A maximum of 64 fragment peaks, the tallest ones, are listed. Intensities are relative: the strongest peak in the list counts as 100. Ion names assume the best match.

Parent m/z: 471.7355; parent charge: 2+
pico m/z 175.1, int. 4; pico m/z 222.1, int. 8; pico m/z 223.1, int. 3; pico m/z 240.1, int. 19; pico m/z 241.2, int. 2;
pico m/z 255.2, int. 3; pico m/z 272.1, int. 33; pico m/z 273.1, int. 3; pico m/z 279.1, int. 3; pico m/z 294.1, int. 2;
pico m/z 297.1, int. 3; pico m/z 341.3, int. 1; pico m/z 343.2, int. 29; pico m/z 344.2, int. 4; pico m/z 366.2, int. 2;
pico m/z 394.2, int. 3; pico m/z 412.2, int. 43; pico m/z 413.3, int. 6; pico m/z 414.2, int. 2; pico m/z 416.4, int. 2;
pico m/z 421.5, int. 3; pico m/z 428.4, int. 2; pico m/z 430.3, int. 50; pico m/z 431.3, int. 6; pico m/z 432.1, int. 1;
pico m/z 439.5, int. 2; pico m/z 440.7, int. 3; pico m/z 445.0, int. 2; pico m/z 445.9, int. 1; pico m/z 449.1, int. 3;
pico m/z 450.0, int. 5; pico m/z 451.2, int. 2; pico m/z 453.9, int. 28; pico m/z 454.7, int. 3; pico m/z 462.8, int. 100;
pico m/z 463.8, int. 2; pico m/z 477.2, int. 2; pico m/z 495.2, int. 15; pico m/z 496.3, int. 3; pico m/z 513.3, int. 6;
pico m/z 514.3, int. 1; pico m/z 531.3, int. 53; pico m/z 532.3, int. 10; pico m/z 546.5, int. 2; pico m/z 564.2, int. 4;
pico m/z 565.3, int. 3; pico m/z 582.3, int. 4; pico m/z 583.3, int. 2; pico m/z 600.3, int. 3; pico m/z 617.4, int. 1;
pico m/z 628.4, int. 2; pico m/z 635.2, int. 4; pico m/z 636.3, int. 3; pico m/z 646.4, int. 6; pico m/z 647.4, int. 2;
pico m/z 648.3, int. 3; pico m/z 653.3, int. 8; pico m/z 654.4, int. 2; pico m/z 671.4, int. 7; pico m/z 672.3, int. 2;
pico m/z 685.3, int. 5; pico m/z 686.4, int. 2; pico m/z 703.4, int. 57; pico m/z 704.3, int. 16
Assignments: y1 = 175.1, y2 = 272.1, y3 = 343.2, y4 = 430.3, y5 = 531.3, y6 = 646.4, y7 = 703.4, b2 = 240.1, b3 = 297.1, b4 = 412.2, b6 = 600.3, b7 = 671.4, y2-NH3 = 255.2, y7-H2O = 685.3, b2-H2O = 222.1, b3-H2O = 279.1, b4-H2O = 394.2, b5-H2O = 495.2, b6-H2O = 582.3, b7-H2O = 653.3, parent-H2O++ = 462.8, y4 13C = 431.3, y5 13C = 532.3, y6 13C = 647.4, b7 13C = 672.3, y7 13C = 704.3
Hits: {"[-17.0265]-QKGDTSAPR": "99%"}
Mods: cyclisation to pyroglutamate on the N-terminus
Calculated mass: 941.4567 Da
Error: -0.2 ppm
Bond coverage: 7 of 8
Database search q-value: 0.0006
Protein match: Phosphoglucosamine mutase (glmM, A0A1M6FJV8)
Location: 40-48
Precursor neutral mass: 941.456 Da
Order not shown by the fragments: Q1-K2

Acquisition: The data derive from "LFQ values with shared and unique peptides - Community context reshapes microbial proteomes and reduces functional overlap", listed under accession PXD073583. The sample: medium: YCFA medium. Enzyme used for proteolysis: trypsin. How were the ions fragmented? By CID. Fragment tolerance: 0.5 m/z.